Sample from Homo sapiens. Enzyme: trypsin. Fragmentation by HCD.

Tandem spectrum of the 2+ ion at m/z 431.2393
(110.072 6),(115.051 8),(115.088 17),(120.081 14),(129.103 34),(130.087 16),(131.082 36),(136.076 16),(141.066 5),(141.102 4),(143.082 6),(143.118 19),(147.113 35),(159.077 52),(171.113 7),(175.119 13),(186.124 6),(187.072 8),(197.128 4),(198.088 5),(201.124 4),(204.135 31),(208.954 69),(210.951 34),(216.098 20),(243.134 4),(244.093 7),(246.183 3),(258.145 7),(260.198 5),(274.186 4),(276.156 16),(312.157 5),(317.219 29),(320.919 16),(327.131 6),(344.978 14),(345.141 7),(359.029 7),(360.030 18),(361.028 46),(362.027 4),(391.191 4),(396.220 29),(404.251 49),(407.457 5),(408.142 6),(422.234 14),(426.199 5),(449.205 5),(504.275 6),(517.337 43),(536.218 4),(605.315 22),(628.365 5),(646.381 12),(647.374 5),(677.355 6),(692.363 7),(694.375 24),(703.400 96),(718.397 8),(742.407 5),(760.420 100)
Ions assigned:
147.113: y1
204.135: y2
317.219: y3
404.251: y4
517.337: y5
646.381: y6
703.400: y7
760.420: y8
159.077: b2
216.098: b3
345.141: b4
129.103: y1-18
130.087: y1-17
186.124: y2-18
628.365: y6-18
742.407: y8-18
141.066: b2-18
198.088: b3-18
327.131: b4-18
131.082: a2
422.234: parent-18^2
115.051: int(GG)
143.118: int(LG-28)
171.113: int(LG)
187.072: int(GQ[+0.9840])
201.124: int(LS)
243.134: int(Q[+0.9840]L)
244.093: int(GGQ[+0.9840])
258.145: int(SLG)
Interpretation: TGGQ[+0.9840]LSLGK (near certain)
Modified residues: deamidation on Q4
Precursor error: +4.3 ppm
Backbone bonds with an ion: 8 of 8
Protein's organism: Homo sapiens
Observed mass: 860.464 Da
Order not shown by the fragments: none